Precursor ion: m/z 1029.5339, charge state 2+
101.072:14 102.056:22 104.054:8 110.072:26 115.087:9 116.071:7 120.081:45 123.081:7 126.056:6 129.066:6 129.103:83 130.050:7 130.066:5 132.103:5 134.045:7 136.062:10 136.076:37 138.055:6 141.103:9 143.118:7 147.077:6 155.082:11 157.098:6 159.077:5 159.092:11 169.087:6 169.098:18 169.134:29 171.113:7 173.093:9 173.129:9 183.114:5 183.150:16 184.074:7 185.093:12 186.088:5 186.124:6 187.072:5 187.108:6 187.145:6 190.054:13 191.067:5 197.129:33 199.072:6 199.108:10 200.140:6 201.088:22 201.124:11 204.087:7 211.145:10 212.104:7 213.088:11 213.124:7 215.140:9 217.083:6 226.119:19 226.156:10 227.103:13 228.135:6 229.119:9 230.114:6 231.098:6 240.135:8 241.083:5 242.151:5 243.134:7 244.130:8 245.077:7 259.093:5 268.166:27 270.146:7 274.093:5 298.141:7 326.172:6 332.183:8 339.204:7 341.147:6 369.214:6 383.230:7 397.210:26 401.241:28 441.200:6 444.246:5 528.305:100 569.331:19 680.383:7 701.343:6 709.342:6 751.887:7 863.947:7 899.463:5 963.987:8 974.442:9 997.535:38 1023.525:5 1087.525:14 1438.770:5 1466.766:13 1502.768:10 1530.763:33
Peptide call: (+42.01)-M(+15.99)NARGLGSELKDSIPVAEL, 99%
Modifications: acetylation on the N-terminus and oxidation on M1; Elemental formula: C87H148N24O31S; Error: +3.4 ppm; Matched intensity: 26%; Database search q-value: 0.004; Taxon: Mus musculus
Peak identities:
102.056 immonium E
104.054 immonium M
132.103 y(1)
190.054 b(1)
243.134 y(2)-H2O
332.183 y(3)
528.305 y(5)
701.343 b(6)
709.342 b(13)++
863.947 b(16)++
899.463 b(17)++
963.987 b(18)++
974.442 b(9)
997.535 parent-CH4SO++
1023.525 b(10)-CH4SO
1087.525 b(10)
1466.766 b(14)-CH4SO
1502.768 a(14)
1530.763 b(14)

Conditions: Organism(s): Mus musculus. Sample details: material: brain; strain: C57BL/KS; genotype: Lepr db/+; health: lean control; time: age 15 weeks. The spectra come from peptides that were not subjected to protease digestion. MS/MS fragmentation: HCD.